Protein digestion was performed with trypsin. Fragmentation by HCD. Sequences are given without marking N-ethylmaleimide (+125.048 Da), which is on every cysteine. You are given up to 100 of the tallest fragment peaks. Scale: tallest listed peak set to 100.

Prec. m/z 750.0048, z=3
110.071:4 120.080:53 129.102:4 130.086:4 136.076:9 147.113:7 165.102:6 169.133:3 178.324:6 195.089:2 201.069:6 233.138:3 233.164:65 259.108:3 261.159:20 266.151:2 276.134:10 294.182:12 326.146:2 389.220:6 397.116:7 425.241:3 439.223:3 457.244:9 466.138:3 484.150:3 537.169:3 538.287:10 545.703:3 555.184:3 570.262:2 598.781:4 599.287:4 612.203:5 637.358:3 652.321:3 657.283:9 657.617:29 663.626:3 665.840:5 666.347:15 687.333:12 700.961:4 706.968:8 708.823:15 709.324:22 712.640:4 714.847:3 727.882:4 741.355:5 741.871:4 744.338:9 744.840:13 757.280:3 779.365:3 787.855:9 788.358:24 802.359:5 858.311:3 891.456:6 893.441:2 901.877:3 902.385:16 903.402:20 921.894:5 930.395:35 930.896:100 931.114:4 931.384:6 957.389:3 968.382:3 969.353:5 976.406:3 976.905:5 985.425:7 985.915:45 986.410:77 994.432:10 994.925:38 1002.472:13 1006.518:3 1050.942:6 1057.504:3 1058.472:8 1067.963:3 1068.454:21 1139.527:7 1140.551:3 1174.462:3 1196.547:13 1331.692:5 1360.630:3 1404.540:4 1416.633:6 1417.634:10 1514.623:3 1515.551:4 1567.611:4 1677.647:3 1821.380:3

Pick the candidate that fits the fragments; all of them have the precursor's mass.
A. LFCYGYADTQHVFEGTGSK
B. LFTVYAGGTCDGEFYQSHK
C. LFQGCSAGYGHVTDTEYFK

Candidate C, LFQGCSAGYGHVTDTEYFK.

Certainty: 99%
Fragment ions: 147.11 [y1+], 294.18 [y2+], 457.24 [y3+], 687.33 [y5+], 802.36 [y6+], 903.40 [y7+], 1002.47 [y8+], 1139.53 [y9+], 570.26 [y9++], 1196.55 [y10+], 598.78 [y10++], 1416.63 [y12+], 708.82 [y12++], 744.34 [y13++], 787.86 [y14++], 901.88 [y15++], 930.40 [y16++], 994.43 [y17++], 1067.96 [y18++], 261.16 [b2+], 389.22 [b3+], 129.10 [y1-H2O+], 130.09 [y1-NH3+], 921.89 [y16-NH3++], 985.43 [y17-H2O++], 985.92 [y17-NH3++], 657.28 [b5-NH3+], 233.16 [a2+], 276.13 [internal FQ], 110.07 [immonium H], 120.08 [immonium F], 136.08 [immonium Y], 599.29 [y10++ isotope], 709.32 [y12++ isotope], 744.84 [y13++ isotope], 986.41 [y17-NH3++ isotope], 1417.63 [y12+ isotope]